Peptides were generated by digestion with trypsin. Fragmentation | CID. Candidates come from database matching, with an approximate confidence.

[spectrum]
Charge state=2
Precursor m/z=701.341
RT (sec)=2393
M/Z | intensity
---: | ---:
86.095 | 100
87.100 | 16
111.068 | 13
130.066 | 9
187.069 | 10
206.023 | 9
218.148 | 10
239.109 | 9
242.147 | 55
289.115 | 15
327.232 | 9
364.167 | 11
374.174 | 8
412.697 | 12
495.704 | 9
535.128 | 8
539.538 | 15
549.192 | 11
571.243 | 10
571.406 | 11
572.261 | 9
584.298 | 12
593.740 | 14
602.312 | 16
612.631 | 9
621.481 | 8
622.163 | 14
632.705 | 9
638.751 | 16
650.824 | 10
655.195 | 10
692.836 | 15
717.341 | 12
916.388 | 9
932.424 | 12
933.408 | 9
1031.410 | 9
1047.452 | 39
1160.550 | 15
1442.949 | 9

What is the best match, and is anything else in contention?
AGILDNTDPDTAAK (prob. 0.90)

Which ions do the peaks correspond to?
218.148 y2 +AK | 602.312 y6 | 717.341 y7 +D | 932.424 y9 +NT | 1047.452 y10 +D | 1160.550 y11 +L | 242.147 b3 +AGI | 584.298 b6 +LDN | 572.261 y11-NH3²⁺ | 692.836 precursor-NH3²⁺ | 86.095 imm. L/I | 87.100 imm. L/I M+1